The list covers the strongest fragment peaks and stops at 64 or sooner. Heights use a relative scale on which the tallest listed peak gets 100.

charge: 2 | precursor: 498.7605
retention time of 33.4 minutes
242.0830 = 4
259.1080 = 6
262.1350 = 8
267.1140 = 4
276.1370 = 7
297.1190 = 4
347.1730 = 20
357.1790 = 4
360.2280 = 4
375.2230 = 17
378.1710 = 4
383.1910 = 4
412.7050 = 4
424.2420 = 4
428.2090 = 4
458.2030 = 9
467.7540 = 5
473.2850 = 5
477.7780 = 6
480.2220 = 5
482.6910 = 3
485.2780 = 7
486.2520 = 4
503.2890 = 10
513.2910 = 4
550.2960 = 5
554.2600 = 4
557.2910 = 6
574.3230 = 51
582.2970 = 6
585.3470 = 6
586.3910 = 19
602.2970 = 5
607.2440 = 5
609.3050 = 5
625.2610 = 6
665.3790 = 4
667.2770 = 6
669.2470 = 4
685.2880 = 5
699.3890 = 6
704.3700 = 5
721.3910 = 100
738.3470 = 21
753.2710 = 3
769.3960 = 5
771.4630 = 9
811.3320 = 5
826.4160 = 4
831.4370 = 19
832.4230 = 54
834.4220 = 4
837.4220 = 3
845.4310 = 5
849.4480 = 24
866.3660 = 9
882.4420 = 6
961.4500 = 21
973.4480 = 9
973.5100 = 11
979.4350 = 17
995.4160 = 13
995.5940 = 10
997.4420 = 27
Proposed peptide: FQFAQLDK (prob. 99%)
Molecular formula: C47H69N11O13
Measured neutral mass: 995.506 Da
Order not shown by the fragments: D7-K8
Labelled peaks:
mz,ion
259.1080,b2-NH3
262.1350,y2
276.1370,b2
347.1730,int. QFA
357.1790,int. QLD
375.2230,y3
485.2780,y4-H2O
486.2520,y4-NH3
503.2890,y4
557.2910,y5-NH3
574.3230,y5
704.3700,y6-NH3
721.3910,y6
831.4370,y7-H2O
832.4230,y7-NH3
849.4480,y7

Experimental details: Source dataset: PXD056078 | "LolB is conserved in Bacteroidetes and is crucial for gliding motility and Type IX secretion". Origin (species): Flavobacterium johnsoniae. Digestion enzyme: trypsin. Data were collected on timsTOF Pro.